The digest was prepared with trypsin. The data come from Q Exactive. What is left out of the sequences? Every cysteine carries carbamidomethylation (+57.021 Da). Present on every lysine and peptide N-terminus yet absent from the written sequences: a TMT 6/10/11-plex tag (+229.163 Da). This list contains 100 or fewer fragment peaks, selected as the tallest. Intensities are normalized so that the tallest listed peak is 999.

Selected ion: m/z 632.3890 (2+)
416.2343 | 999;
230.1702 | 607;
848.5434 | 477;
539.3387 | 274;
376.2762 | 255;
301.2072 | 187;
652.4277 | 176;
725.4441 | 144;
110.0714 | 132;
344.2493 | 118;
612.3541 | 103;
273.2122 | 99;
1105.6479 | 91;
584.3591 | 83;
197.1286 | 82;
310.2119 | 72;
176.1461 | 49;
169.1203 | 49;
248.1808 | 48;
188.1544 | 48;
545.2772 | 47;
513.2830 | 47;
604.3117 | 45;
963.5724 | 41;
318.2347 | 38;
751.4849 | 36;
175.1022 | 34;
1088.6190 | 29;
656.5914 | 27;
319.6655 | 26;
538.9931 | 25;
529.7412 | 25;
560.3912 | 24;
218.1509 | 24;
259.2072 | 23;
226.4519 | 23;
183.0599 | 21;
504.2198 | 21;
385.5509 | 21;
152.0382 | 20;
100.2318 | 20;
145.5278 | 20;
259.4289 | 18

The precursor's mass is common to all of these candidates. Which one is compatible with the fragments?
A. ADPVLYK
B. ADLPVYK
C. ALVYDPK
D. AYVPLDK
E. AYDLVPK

Final answer: A, ADPVLYK. Matched ions (b and y): 11 for A, 7 for B, 3 for C, 3 for D and 3 for E.

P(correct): 99%
Assignments: 416.2343: b2; 230.1702: tag ion; 848.5434: y5; 539.3387: y2; 376.2762: y1; 301.2072: b1; 652.4277: y3; 725.4441: b5; 612.3541: b4; 273.2122: a1; 584.3591: a4; 197.1286: PV internal; 310.2119: PVL internal; 513.2830: b3; 963.5724: y6; 751.4849: y4